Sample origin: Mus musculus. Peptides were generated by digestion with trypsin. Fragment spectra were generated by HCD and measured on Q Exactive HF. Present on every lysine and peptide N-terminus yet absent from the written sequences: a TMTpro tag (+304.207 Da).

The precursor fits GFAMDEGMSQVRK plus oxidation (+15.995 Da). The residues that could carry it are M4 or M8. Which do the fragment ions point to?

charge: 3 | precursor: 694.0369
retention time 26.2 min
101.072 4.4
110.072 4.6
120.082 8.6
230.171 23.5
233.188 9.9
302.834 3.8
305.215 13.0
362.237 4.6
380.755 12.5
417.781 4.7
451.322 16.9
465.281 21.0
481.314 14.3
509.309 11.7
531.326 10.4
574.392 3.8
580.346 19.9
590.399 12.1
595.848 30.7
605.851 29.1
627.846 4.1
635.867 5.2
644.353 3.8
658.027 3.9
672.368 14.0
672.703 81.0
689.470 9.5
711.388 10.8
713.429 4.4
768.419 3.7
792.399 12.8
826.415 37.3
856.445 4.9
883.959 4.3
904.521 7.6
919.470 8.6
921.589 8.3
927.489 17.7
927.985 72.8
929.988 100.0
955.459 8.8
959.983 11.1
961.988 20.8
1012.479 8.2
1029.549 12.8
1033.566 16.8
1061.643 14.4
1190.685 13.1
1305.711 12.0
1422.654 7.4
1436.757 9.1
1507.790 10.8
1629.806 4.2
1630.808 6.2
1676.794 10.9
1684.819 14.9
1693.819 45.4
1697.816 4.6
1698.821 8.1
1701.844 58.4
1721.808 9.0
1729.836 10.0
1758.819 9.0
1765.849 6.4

Checked against b4 at 711.388, b5 at 826.415 and b6 at 955.459: M8 fits, no fit for M4. The modification is located at M8, i.e. GFAMDEGM[+15.9949]SQVRK.

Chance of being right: 99%
Assigned peaks: 672.703: precursor-CH4SO^3+, 1701.844: y12-NH3, 826.415: b5, 595.848: y8-CH4SO^2+, 580.346: b3, 451.322: y1, 1061.643: y7-CH4SO, 481.314: a2, 1190.685: y8-CH4SO, 305.215: whole tag, 590.399: y2-NH3, 1305.711: y9-CH4SO, 509.309: b2, 711.388: b4, 1507.790: y11-CH4SO, 689.470: y3-NH3, 1436.757: y10-CH4SO, 955.459: b6, 120.082: imm(F), 921.589: y5, 1012.479: b7, 417.781: y4^2+, 362.237: b1, 101.072: imm(Q), 627.846: y8^2+